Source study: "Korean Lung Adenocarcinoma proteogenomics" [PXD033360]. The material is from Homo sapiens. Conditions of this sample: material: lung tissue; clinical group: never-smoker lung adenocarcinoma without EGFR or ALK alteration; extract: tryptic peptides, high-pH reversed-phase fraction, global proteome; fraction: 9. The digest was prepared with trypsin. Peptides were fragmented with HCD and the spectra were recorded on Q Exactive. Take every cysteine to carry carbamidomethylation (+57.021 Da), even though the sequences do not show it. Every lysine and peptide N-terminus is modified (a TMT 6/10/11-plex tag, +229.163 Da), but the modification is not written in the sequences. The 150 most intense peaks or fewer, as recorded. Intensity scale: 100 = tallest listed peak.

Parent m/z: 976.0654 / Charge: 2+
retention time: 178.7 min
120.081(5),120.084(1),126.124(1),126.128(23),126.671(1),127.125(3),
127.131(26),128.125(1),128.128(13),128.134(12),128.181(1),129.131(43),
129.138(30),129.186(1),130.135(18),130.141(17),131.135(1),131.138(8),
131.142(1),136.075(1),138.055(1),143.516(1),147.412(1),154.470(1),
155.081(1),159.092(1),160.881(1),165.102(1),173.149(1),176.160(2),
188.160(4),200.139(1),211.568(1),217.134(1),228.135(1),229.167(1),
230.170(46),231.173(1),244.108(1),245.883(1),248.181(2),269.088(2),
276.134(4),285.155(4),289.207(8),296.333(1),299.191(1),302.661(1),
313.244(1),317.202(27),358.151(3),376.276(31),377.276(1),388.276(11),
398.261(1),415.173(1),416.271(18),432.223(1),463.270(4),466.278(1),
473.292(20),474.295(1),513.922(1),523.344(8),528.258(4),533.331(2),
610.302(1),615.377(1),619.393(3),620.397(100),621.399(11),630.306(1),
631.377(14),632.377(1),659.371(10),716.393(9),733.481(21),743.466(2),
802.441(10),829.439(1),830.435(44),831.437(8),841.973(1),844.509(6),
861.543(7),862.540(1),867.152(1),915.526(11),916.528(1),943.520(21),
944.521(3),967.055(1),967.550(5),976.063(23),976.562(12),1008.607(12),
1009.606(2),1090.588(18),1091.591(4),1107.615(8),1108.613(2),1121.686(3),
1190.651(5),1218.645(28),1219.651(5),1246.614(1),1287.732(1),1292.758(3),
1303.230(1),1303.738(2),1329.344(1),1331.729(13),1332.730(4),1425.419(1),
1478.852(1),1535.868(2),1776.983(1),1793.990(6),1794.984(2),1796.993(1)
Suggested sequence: SVGWGNIFQLPFK
Posterior probability: 0.99
Mods: only the fixed ones
Chemical formula: C89[13C]8H145N19[15N]2O21
Calculated monoisotopic mass: 1950.1133 Da
Precursor error: +1.5 ppm
Share of listed intensity explained: 92%
From protein: Protein unc-93 homolog B1 (UNC93B1, Q9H1C4)
Protein positions: 321-333
Residues whose order the peaks leave open: none
Assignments:
120.081,Imm-F
126.124,tag reporter
126.128,tag reporter
127.125,tag reporter
127.131,tag reporter
128.125,tag reporter
128.128,tag reporter
128.134,tag reporter
129.131,tag reporter
129.138,tag reporter
130.135,tag reporter
130.141,tag reporter
131.135,tag reporter
131.138,tag reporter
131.142,tag reporter
159.092,Imm-W
200.139,internal-NI-CO
228.135,internal-NI
230.170,intact tag
231.173,intact tag isotope
244.108,internal-GW
276.134,internal-FQ
285.155,internal-GNI
289.207,a1
317.202,b1
358.151,internal-WGN
376.276,y1
377.276,y1 isotope
388.276,a2
398.261,b2-H2O
415.173,internal-GWGN
416.271,b2
432.223,internal-GNIF
473.292,b3
474.295,b3 isotope
523.344,y2
620.397,y3
621.399,y3 isotope
631.377,a4
632.377,a4 isotope
659.371,b4
716.393,b5
733.481,y4
802.441,a6
830.435,b6
831.437,b6 isotope
844.509,y5-NH3
861.543,y5
862.540,y5 isotope
915.526,a7
916.528,a7 isotope
943.520,b7
944.521,b7 isotope
967.055,precursor-H2O^2+
967.550,precursor-NH3^2+
976.063,precursor^2+
976.562,precursor^2+ isotope
1008.607,y6
1009.606,y6 isotope
1090.588,b8
1091.591,b8 isotope
1121.686,y7
1190.651,a9
1218.645,b9
1219.651,b9 isotope
1292.758,y9
1303.738,a10
1331.729,b10
1332.730,b10 isotope
1535.868,y11